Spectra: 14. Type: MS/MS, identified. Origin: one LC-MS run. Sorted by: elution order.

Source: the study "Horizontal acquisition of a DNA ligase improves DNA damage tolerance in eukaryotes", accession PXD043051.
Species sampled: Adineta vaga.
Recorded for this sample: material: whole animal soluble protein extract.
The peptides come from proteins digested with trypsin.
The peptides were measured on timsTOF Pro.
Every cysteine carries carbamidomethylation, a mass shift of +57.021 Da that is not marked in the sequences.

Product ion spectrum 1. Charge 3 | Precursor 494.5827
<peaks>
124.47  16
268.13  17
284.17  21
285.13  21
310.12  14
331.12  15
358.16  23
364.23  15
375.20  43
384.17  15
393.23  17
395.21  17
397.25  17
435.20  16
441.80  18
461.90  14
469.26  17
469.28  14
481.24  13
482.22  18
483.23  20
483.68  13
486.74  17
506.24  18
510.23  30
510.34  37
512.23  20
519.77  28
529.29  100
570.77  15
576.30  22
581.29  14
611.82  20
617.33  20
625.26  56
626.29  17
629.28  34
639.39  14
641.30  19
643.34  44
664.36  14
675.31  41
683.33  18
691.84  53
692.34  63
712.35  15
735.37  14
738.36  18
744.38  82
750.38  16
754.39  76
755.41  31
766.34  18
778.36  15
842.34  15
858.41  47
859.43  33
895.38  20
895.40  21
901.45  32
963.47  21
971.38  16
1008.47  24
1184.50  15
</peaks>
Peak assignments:
375.20 y3+
519.77 y8++
576.30 y9++
581.29 b5+
611.82 y10++
617.33 y5+
683.33 y11-NH3++
691.84 y11++
692.34 y11++ M+1
754.39 y6+
901.45 y7+
Putative peptide: VCAIHFHEINNK
Reliability: high
Modifications: only the fixed ones; Formula: C65H100N20O18S; Calculated mass: 1480.7245 Da; Mass error: +1.2 ppm; Bond coverage: 8 of 11

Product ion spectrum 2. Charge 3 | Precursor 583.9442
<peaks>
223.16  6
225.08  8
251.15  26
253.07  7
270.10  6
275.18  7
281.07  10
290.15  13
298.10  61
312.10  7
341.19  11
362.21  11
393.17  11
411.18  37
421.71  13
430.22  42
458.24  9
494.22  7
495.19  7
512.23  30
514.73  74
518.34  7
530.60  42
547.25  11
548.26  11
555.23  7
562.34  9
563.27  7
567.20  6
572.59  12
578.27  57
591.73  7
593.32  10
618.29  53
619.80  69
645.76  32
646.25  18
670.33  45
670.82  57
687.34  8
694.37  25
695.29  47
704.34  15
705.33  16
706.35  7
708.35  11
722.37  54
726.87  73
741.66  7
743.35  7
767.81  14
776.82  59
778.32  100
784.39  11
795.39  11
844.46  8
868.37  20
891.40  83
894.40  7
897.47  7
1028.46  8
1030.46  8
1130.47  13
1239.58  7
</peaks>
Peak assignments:
270.10 a2+
290.15 y2+
298.10 b2+
393.17 b3-H2O+
411.18 b3+
430.22 b7++
494.22 b4-H2O+
512.23 b4+
514.73 y8++
530.60 y13+++
547.25 y4+
578.27 precursor-NH3+++
618.29 y5+
619.80 y10++
670.33 y11++
670.82 y11++ M+1
694.37 a6+
722.37 b6+
726.87 y12++
778.32 y6+
795.39 y13++
891.40 y7+
1028.46 y8+
Putative peptide: CHLTPLHLCAQEDR
Reliability: high
Modifications: only the fixed ones; Formula: C72H116N24O23S2; Calculated mass: 1748.8087 Da; Mass error: +1.2 ppm; Bond coverage: 10 of 13

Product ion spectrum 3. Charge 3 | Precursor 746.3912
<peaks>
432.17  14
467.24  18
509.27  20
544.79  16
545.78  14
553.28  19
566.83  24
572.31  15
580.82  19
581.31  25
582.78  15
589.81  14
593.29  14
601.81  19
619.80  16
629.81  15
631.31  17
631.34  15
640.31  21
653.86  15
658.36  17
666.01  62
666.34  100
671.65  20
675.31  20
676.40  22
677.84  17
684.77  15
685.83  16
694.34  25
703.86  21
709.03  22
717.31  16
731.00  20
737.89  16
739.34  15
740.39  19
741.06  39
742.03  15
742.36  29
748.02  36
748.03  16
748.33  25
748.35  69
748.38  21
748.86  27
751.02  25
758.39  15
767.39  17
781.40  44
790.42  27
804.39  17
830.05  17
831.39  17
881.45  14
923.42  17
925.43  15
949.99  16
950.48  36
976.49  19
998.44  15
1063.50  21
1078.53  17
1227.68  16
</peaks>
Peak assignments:
467.24 b9++
572.31 b11-NH3++
580.82 b11++
631.34 b12++
658.36 b7-H2O+
666.01 y18+++
666.34 y18+++ M+1
740.39 precursor-H2O+++
781.40 y14++
790.42 y7+
804.39 b15++
881.45 y16++
949.99 y17++
976.49 y9+
Putative peptide: IGAPHTVPCKVTGECGSVLVR
Reliability: fairly high
Modifications: only the fixed ones; Formula: C95H161N29O29S2; Calculated mass: 2236.1456 Da; Mass error: +2.7 ppm; Bond coverage: 9 of 20

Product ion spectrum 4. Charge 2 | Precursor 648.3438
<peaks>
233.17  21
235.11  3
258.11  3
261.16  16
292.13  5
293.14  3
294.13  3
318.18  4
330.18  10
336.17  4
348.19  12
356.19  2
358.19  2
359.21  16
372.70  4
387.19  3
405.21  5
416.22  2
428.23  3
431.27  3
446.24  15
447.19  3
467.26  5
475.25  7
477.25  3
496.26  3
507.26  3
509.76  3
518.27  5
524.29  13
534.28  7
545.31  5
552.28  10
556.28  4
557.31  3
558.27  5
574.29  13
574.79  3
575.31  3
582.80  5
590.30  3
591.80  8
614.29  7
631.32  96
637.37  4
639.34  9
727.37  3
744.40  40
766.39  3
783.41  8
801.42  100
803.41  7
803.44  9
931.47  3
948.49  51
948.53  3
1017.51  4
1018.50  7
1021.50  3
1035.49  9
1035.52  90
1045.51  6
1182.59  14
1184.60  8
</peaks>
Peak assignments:
233.17 a2+
235.11 internal FS
261.16 b2+
292.13 internal SFG
318.18 internal FGL
330.18 b3-H2O+
348.19 b3+
356.19 internal GLGQ
359.21 y3+
372.70 y7++
428.23 y4-H2O+
446.24 y4+
477.25 b4-H2O+
518.27 y10++
524.29 a5+
534.28 b5-H2O+
552.28 b5+
556.28 y5-H2O+
574.29 y5+
582.80 y11-H2O++
591.80 y11++
614.29 y6-NH3+
631.32 y6+
639.34 precursor-H2O++
727.37 y7-NH3+
744.40 y7+
783.41 y8-H2O+
801.42 y8+
931.47 y9-NH3+
948.49 y9+
1017.51 b10-NH3+
1018.50 y10-NH3+
1035.52 y10+
1182.59 y11+
Putative peptide: IFSFGLGQSPSR
Reliability: high
Modifications: none; Formula: C59H90N16O17; Calculated mass: 1294.6670 Da; Mass error: +4.7 ppm; Bond coverage: 9 of 11

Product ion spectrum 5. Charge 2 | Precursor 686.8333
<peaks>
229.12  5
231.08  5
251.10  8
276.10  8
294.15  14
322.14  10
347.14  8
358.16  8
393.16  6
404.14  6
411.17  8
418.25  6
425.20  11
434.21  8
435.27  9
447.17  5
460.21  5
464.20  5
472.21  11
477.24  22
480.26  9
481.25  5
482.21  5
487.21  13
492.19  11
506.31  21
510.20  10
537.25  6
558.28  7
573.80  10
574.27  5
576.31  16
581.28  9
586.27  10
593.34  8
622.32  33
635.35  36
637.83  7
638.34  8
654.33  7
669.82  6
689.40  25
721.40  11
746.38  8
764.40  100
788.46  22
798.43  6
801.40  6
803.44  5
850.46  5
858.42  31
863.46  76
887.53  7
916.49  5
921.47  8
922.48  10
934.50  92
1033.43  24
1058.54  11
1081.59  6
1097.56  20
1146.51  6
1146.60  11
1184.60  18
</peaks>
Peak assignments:
251.10 internal SY
276.10 b3+
322.14 internal SYA
435.27 y3+
482.21 a5+
492.19 b5-H2O+
506.31 y4+
510.20 b5+
635.35 y5+
746.38 y6-H2O+
764.40 y6+
863.46 y7+
916.49 y8-H2O+
934.50 y8+
1097.56 y9+
1184.60 y10+
Putative peptide: GMSYAVEEAFIR
Reliability: high
Modifications: none; Formula: C61H93N15O19S; Calculated mass: 1371.6493 Da; Mass error: +2.0 ppm; Bond coverage: 8 of 11
Looks chimeric with: DIEEVVLVGGSTR [z=2] - b2+ 229.12, b3+ 358.16, y5+ 477.24, b4+ 487.21, y6+ 576.31, b5+ 586.27, y7+ 689.40, y8+ 788.46, b7+ 798.43, y9+ 887.53

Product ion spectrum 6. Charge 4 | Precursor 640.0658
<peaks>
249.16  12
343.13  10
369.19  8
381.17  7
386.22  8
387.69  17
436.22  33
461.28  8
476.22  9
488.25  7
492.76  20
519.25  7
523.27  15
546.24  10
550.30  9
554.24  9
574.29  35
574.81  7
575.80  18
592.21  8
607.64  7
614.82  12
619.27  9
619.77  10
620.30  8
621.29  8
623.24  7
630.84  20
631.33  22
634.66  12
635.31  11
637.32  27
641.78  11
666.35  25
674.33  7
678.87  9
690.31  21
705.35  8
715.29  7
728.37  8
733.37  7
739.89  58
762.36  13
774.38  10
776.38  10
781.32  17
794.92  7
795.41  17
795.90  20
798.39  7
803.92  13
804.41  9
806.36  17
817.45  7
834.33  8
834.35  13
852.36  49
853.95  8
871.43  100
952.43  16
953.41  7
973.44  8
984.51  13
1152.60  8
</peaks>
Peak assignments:
369.19 y3-NH3+
386.22 y3+
387.69 y6++
436.22 y7++
461.28 internal ALYL
492.76 y8++
523.27 y4+
574.29 y9++
620.30 y5-NH3+
621.29 b6+
630.84 y10++
631.33 y10++ M+1
637.32 y5+
666.35 y11++
739.89 y12++
774.38 y6+
781.32 b7+
795.41 y13-NH3++
795.90 y13-NH3++ M+1
803.92 y13++
834.35 b8-H2O+
852.36 b8+
871.43 y7+
984.51 y8+
Putative peptide: FLSDGTCAVQFALYLPHNHPNR
Reliability: high
Modifications: only the fixed ones; Formula: C115H169N33O32S; Calculated mass: 2556.2332 Da; Mass error: +0.3 ppm; Bond coverage: 14 of 21

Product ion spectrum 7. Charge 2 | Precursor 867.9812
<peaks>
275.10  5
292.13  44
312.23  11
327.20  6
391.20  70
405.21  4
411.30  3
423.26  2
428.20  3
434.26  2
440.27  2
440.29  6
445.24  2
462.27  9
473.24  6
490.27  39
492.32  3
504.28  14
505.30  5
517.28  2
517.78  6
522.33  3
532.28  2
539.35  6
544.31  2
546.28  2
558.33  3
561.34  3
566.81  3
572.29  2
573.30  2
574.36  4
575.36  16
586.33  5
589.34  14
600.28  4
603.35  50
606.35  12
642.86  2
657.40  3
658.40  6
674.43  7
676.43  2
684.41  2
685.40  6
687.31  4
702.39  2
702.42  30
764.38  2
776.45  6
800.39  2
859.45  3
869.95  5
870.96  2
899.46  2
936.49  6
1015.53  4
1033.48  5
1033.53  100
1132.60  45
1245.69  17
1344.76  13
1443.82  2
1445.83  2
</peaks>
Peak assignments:
275.10 b2-NH3+
292.13 b2+
312.23 internal VVI
327.20 internal QVV
391.20 b3+
411.30 internal VVIV
428.20 internal PCGI
434.26 y4+
440.29 internal QVVI
462.27 a4+
473.24 b4-NH3+
490.27 b4+
505.30 y5+
517.28 y10++
566.81 y11++
575.36 a5+
586.33 b5-NH3+
600.28 internal PCGITA
603.35 b5+
606.35 y6+
674.43 a6+
684.41 b6-H2O+
685.40 b6-NH3+
702.39 y7-NH3+
702.42 b6+
776.45 y8+
936.49 y9+
1015.53 y10-H2O+
1033.53 y10+
1132.60 y11+
1245.69 y12+
1344.76 y13+
1443.82 y14+
Putative peptide: YQVVIVPCGITASLSK
Reliability: high
Modifications: only the fixed ones; Formula: C78H131N19O23S; Calculated mass: 1733.9386 Da; Mass error: +5.3 ppm; Bond coverage: 10 of 15

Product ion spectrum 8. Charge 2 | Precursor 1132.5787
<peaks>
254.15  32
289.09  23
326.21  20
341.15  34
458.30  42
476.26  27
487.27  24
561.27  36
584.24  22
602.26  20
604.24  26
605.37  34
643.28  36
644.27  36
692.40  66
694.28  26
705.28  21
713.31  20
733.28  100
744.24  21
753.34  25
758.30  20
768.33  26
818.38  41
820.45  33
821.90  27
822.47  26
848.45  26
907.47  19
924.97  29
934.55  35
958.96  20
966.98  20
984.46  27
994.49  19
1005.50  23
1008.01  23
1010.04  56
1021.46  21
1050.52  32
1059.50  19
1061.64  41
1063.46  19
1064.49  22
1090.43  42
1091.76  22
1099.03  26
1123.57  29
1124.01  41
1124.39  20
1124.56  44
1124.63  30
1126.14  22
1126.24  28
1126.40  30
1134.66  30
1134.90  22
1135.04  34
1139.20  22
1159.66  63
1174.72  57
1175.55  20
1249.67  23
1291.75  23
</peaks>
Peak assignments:
458.30 y4+
604.24 b6+
605.37 y5+
692.40 y6+
733.28 b7+
820.45 y7+
1050.52 b19-H2O++
1061.64 y9+
1090.43 b10+
1123.57 precursor-H2O++
1174.72 y10+
Putative peptide: MDATANELEDIKIQSFPTIK
Reliability: fairly high
Modifications: none; Formula: C99H162N24O34S; Calculated mass: 2263.1406 Da; Mass error: +1.0 ppm; Bond coverage: 8 of 19

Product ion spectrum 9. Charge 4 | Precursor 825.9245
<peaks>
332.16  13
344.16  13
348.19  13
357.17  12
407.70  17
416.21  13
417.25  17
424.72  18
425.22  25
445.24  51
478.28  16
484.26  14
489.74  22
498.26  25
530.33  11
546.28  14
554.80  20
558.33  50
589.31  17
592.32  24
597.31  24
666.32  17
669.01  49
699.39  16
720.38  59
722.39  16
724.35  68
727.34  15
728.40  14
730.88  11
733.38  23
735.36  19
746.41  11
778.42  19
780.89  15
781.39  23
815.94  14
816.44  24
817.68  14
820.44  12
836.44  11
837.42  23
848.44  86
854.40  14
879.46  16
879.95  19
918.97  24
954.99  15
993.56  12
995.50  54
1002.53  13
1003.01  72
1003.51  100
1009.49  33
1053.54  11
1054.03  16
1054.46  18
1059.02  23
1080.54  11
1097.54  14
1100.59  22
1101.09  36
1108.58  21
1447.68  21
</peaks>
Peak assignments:
332.16 internal PAY
348.19 internal FLS
357.17 internal STPA
416.21 b7-NH3++
424.72 b7++
445.24 internal PAYL
478.28 b4+
489.74 b8-NH3++
498.26 b8++
546.28 b9-NH3++
554.80 b9++
558.33 internal PAYLL
589.31 b10-H2O++
592.32 b5+
669.01 y17+++
720.38 b6+
724.35 y12++
780.89 y13++
781.39 y13++ M+1
820.44 a7+
837.42 y14++
848.44 b7+
918.97 y15++
995.50 b8+
1003.01 y17++
1003.51 y17++ M+1
1053.54 y18++
1108.58 b9+
1447.68 y12+
Putative peptide: INHLNQQFLSTPAYLLPSIDHYCIDSLK
Reliability: fairly high
Modifications: only the fixed ones; Formula: C150H230N38O44S; Calculated mass: 3299.6649 Da; Mass error: +1.2 ppm; Bond coverage: 12 of 27

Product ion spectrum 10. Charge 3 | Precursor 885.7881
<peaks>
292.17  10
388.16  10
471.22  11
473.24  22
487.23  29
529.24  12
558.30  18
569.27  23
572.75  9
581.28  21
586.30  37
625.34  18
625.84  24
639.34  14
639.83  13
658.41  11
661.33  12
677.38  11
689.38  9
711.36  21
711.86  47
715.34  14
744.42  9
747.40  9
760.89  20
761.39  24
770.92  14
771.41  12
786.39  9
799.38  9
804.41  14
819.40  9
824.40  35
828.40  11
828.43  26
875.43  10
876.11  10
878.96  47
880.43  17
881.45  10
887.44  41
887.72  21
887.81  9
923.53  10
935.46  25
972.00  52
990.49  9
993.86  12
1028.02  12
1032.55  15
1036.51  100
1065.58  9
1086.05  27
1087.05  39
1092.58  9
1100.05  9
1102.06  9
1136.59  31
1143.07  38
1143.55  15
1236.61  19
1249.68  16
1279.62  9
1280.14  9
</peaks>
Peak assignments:
473.24 b4+
581.28 b10++
677.38 y7+
711.36 b12++
760.89 b13++
761.39 b13++ M+1
804.41 b14++
935.46 y9+
1143.55 b10-H2O+
Putative peptide: KTQDPPVEHELFVSLEEIASGTTK
Reliability: fairly high
Modifications: none; Formula: C117H187N29O41; Calculated mass: 2654.3439 Da; Mass error: -0.5 ppm; Bond coverage: 7 of 23

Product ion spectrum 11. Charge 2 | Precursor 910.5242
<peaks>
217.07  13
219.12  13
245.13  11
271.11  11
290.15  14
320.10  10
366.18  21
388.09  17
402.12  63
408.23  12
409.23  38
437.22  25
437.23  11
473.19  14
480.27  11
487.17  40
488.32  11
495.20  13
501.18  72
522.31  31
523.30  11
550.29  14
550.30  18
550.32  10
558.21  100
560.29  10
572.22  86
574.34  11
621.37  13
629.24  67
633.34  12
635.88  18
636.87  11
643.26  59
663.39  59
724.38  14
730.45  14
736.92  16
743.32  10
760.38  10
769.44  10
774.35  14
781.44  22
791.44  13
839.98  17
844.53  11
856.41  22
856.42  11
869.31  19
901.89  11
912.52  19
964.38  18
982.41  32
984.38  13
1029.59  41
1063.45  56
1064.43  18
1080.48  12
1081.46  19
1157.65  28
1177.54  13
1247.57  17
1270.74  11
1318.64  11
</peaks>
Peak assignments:
290.15 b3+
437.22 b4+
522.31 a5+
550.30 b5+
635.88 y11++
663.39 b6+
724.38 b13++
730.45 y6+
791.44 b7+
1029.59 y9+
1157.65 y10+
1270.74 y11+
Putative peptide: AAFFLIQDALDKNLIK
Reliability: fairly high
Modifications: none; Formula: C86H138N20O23; Calculated mass: 1819.0244 Da; Mass error: +5.2 ppm; Bond coverage: 7 of 15

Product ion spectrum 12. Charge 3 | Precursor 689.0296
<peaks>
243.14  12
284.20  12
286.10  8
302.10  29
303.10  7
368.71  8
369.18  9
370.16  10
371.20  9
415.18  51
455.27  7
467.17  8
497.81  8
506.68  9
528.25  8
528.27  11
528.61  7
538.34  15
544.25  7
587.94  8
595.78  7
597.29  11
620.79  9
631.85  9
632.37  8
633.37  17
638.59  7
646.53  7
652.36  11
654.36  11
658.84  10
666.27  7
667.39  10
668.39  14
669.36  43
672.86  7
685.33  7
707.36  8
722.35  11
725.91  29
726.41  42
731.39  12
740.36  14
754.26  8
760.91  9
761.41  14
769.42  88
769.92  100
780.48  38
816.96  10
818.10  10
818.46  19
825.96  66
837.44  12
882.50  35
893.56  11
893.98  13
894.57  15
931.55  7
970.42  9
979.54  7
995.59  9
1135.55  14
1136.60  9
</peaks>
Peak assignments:
302.10 b3+
415.18 b4+
497.81 y8++
528.27 b5+
538.34 y4+
597.29 b6-H2O+
667.39 y5+
669.36 y11++
725.91 y12++
726.41 y12++ M+1
760.91 y13-NH3++
761.41 y13-NH3++ M+1
769.42 y13++
769.92 y13++ M+1
780.48 y6+
816.96 y14-H2O++
825.96 y14++
882.50 y15++
893.56 y7+
Putative peptide: DGELLSINNDTIIEHILR
Reliability: fairly high
Modifications: none; Formula: C89H149N25O31; Calculated mass: 2064.0851 Da; Mass error: -8.8 ppm; Bond coverage: 10 of 17

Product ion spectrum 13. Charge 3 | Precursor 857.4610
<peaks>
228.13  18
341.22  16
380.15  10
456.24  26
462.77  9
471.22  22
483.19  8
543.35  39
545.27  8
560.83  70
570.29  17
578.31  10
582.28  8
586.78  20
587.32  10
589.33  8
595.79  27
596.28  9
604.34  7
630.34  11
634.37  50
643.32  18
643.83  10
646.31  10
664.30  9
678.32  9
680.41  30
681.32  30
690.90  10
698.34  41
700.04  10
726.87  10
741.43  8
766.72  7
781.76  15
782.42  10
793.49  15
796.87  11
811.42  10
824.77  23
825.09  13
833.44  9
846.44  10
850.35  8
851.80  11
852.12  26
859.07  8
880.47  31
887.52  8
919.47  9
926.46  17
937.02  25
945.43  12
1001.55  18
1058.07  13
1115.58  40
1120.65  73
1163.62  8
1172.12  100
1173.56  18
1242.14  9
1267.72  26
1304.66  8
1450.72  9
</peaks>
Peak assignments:
228.13 b2+
341.22 b3+
380.15 internal DYT
456.24 b4+
471.22 internal QIDN
570.29 b5+
681.32 b6-NH3+
690.90 y12++
698.34 b6+
741.43 y13++
811.42 b7+
880.47 y15++
926.46 b8+
937.02 y16++
1058.07 y18++
1115.58 y19++
1163.62 y20-NH3++
1172.12 y20++
1173.56 b10-NH3+
Putative peptide: VQIDNQLDYTMFPVVLHPIISK
Reliability: fairly high
Modifications: none; Formula: C119H188N28O33S; Calculated mass: 2569.3614 Da; Mass error: -0.1 ppm; Bond coverage: 9 of 21

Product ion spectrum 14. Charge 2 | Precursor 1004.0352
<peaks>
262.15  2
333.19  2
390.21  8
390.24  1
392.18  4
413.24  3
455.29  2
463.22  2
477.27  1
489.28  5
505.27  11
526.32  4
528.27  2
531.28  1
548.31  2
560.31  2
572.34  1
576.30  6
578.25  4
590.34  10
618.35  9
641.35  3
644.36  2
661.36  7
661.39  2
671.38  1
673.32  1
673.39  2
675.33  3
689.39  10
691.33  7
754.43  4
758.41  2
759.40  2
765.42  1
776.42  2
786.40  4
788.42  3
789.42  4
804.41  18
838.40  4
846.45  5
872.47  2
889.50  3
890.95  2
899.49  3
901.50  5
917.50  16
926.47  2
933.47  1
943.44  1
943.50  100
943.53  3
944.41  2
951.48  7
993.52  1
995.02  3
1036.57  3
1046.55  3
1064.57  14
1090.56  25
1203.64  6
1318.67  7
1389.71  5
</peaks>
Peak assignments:
262.15 y2+
333.19 y3+
390.21 y4+
390.24 b3+
392.18 internal LYD
413.24 internal LADL
463.22 internal YDLA
477.27 a4+
489.28 y5+
505.27 b4+
618.35 b5+
661.36 y7+
661.39 a6+
671.38 b6-H2O+
689.39 b6+
776.42 a7+
786.40 b7-H2O+
789.42 y8+
804.41 b7+
846.45 y9+
889.50 a8+
890.95 y17++
899.49 b8-H2O+
917.50 b8+
926.47 y10-NH3+
943.50 y10+
995.02 precursor-H2O++
1036.57 a9+
1046.55 b9-H2O+
1064.57 b9+
1090.56 y11+
1203.64 y12+
1318.67 y13+
1389.71 y14+
Putative peptide: LLYDLADLFPGQATVGASR
Reliability: high
Modifications: none; Formula: C91H143N23O28; Calculated mass: 2006.0473 Da; Mass error: +4.3 ppm; Bond coverage: 15 of 18